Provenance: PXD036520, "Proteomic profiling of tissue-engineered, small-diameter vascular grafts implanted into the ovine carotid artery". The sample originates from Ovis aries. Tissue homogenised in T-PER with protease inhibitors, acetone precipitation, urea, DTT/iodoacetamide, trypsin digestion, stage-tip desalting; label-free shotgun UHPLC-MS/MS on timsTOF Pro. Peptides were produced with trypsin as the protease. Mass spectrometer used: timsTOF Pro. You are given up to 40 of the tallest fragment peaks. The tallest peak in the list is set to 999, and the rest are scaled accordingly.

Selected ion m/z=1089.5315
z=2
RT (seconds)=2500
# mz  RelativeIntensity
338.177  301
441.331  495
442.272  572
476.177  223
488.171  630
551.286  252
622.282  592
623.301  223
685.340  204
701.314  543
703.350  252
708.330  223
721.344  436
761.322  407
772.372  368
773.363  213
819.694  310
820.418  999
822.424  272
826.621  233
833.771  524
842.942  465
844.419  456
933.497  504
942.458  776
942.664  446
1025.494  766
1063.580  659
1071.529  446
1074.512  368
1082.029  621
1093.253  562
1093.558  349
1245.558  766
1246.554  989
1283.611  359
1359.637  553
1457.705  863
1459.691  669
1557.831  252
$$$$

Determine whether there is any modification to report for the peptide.
Nope.

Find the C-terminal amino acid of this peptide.
R = arginine.

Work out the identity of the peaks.
y2 at 338.177, y5 at 701.314, y6 at 772.372, y8 at 942.458, y11 at 1245.558, y13 at 1457.705, y15^2 at 842.942, y18^2 at 1025.494, b6 at 622.282, b7 at 721.344, b8 at 820.418, b9 at 933.497, b5-H2O at 476.177, b7-H2O at 703.350, y11 isotope at 1246.554

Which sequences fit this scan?
AGYSDKVVIGMDVAASEFYR
Assignment confidence: secure

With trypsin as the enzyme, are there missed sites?
No cut occurred after K6, so the count is 1.

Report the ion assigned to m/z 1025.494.
The peak at m/z 1025.494 is the ion y18^2, which here means the last 18 residues (YSDKVVIGMDVAASEFYR), charge 2+.

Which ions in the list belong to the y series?
y2, y5, y6, y8, y11, y13, y15 and y18.